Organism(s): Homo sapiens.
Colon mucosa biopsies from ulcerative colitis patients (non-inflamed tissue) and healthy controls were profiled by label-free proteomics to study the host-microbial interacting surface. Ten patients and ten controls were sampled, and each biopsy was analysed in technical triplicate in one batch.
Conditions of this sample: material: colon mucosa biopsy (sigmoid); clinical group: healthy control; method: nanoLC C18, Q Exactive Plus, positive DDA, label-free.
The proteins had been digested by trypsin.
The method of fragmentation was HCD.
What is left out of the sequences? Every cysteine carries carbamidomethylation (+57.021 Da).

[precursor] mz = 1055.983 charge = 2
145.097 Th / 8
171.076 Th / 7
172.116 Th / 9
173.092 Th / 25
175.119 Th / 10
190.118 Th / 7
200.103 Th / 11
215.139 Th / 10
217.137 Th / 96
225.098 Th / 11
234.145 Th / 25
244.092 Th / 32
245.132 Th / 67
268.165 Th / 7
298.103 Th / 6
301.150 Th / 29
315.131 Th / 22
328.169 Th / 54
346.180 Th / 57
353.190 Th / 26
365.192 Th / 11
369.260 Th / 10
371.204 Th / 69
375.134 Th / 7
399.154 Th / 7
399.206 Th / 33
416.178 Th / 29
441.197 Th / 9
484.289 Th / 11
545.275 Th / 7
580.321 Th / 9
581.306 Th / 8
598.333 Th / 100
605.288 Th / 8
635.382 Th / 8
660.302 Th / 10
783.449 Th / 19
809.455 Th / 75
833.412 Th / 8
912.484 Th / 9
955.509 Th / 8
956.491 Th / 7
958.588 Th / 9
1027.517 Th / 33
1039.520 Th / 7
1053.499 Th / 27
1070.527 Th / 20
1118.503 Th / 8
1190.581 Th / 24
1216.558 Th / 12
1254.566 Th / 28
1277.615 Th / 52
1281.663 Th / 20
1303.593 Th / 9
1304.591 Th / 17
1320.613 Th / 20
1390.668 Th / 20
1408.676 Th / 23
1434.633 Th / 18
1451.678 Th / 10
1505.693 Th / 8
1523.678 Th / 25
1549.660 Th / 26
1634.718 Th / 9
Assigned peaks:
m/z 217.137: a2
m/z 371.204: y3
m/z 245.132: b2
m/z 346.180: b3
m/z 328.169: b3-H2O
m/z 399.206: b4-H2O
m/z 244.092: int(QD)
m/z 416.178: int(TAQD)
m/z 301.150: int(TAQ)
m/z 1053.499: y9-NH3
m/z 1549.660: y13-NH3
m/z 353.190: y3-H2O
m/z 173.092: int(TA)
m/z 234.145: y2
m/z 315.131: int(AQD)
m/z 1320.613: y11
m/z 1070.527: y9
m/z 1434.633: y12-NH3
m/z 1216.558: y10-NH3
m/z 225.098: int(HS)
m/z 200.103: int(AQ)
m/z 484.289: y4
m/z 660.302: b6
m/z 215.139: int(LT)
m/z 1303.593: y11-NH3
m/z 145.097: int(TA-CO)
m/z 581.306: y5-H2O
m/z 375.134: int(QDM)
m/z 545.275: b5
Top candidate: MLTAQDMSYDEARN(deam)LHSK
Estimated probability: 95%
Alternative assignments: MLTAQDMSYDEAR(cit)NLHSK - 5%
Molecular formula: C87H139N25O32S2 | Explained intensity: 55% | Bonds covered: 9 of 17 | Protein: Spectrin beta chain, non-erythrocytic 1 (SPTBN1, Q01082) | Measured neutral mass: 2109.951 Da